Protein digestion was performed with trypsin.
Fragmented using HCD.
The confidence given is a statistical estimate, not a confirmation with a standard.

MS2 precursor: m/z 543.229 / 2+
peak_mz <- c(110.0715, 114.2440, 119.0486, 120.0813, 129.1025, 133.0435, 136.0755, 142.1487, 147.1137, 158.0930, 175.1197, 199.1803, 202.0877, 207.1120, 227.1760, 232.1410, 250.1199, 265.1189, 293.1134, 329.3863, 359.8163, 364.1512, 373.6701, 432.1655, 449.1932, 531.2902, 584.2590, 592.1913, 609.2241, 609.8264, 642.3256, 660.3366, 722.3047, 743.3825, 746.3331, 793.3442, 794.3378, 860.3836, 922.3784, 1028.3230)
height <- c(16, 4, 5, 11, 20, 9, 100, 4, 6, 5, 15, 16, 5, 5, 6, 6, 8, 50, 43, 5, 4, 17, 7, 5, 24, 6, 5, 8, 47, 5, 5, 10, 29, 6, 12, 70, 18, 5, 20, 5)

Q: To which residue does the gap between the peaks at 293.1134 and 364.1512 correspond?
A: Gap: 71.0378 | Match: alanine (A) | Residue mass: 71.0371

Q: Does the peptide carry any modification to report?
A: Yes. Reportable: carbamidomethylation on C5 and carbamidomethylation on C8.

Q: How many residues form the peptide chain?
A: 9 amino acid residues.

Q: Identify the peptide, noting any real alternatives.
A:
* YEALC(cam)GGC(cam)R 99%

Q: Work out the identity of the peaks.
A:
  133.0435 imm C(cam)
  136.0755 imm Y
  158.0930 y1-NH3
  175.1197 y1
  265.1189 a2
  293.1134 b2
  364.1512 b3
  432.1655 y4-NH3
  449.1932 y4
  592.1913 y5-NH3
  609.2241 y5
  722.3047 y6
  793.3442 y7

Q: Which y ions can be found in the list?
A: y1, y4, y5, y6 and y7.

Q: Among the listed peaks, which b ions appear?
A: b2 and b3.